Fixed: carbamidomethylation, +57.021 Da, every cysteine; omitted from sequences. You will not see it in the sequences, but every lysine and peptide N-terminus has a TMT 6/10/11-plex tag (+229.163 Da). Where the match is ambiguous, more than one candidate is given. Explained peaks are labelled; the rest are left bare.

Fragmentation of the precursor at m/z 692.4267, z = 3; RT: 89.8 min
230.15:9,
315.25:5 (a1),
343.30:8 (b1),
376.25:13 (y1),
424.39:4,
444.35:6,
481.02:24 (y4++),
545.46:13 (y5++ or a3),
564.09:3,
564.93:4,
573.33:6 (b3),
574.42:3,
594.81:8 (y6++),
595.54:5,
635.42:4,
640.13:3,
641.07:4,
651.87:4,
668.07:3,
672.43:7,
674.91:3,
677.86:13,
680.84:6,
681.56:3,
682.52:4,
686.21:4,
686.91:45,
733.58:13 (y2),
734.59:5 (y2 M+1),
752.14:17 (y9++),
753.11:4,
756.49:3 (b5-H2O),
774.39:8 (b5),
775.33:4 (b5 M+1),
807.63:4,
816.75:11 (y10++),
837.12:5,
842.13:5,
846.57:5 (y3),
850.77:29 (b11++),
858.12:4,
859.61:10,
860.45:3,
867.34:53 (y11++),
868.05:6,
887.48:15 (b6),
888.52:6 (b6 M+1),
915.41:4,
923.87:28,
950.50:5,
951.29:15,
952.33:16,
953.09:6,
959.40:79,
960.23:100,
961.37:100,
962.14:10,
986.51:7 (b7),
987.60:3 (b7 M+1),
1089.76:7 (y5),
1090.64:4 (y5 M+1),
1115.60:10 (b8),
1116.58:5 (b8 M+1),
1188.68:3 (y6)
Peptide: ITENSIVENLKK [99%]
Chemical formula: C84[13C]12H166N19[15N]3O27
Theoretical neutral mass: 2074.2606 Da
Explained intensity: 35%
Bonds covered: 10 of 11
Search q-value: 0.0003
Protein: Unconventional myosin-Ie (MYO1E, Q12965)
Location: 30-41

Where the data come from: organism=Homo sapiens. Enzymatic digestion was performed using trypsin. Fragmentation was carried out by CID, with Orbitrap Fusion Lumos as the instrument. The fragment scans are low resolution (about ±0.5 m/z).